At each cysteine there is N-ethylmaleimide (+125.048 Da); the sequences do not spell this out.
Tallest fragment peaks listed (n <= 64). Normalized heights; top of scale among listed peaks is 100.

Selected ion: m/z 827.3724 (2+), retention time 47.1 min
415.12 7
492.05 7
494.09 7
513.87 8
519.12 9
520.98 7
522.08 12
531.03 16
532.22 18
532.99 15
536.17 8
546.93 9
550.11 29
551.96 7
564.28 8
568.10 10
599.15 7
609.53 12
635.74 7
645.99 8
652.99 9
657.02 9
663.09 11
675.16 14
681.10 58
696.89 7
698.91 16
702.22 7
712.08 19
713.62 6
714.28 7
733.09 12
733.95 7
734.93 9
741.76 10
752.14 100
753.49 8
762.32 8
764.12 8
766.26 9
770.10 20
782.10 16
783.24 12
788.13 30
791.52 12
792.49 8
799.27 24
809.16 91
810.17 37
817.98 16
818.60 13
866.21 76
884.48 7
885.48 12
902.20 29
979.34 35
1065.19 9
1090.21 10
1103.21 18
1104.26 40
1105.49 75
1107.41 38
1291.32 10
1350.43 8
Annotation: 492.05: y4, 752.14: y6 +PY, 866.21: y7 +N, 979.34: y8 +L, 1107.41: y9 +Q, 1350.43: y11 +GW, 733.09: y12(2+) +D, 546.93: b5, 675.16: b6 +Q, 788.13: b7 +L, 902.20: b8 +N, 1291.32: b11 +PYE, 657.02: b6-H2O, 770.10: b7-H2O, 519.12: a5
Peptide: TSDGWQLNPYEESK
ID confidence: 99%
Competing matches: none
Modified residues: none
Formula: C72H104N18O27
Error: -1.0 ppm
Bond coverage: 8 of 13
Neutral mass: 1652.730 Da

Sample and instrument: Digestion: trypsin. Instrument: Orbitrap Fusion Lumos; fragmentation: CID. Expect fragment mass errors of up to 0.5 m/z.